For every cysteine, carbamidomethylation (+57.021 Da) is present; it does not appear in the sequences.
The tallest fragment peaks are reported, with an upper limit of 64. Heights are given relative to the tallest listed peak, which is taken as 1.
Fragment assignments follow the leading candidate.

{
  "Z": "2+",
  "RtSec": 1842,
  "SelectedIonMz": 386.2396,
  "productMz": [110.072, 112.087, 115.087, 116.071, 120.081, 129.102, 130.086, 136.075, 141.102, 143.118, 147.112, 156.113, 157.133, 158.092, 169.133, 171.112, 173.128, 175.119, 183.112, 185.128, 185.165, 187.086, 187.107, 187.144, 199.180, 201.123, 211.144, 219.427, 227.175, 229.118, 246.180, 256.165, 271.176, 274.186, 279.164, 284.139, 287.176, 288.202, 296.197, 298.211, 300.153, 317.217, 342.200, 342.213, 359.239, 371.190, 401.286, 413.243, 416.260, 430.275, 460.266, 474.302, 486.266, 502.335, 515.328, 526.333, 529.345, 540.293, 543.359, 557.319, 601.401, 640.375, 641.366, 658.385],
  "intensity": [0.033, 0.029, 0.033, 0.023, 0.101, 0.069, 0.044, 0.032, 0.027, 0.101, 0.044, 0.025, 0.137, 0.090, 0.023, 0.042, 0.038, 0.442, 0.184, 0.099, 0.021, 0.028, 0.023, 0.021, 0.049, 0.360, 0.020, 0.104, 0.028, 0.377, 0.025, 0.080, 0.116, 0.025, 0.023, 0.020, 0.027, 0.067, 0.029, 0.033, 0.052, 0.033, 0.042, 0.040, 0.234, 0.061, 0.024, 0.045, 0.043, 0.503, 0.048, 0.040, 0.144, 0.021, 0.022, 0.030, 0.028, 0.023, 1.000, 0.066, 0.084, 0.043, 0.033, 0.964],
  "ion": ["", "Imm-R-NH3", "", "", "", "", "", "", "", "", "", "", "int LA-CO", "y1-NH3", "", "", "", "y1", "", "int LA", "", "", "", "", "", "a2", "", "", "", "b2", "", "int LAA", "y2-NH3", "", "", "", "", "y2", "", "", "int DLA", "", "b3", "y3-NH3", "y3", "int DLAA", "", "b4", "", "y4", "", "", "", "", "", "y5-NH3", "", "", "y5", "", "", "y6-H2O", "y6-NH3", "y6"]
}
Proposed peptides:
- IDLAALR, 90%
Molecular formula: C34H62N10O10; Monoisotopic mass: 770.4650 Da; Explained intensity: 72%; Observed mass: 770.465 Da; Stretches of unproven order: none

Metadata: Proteolysis: trypsin.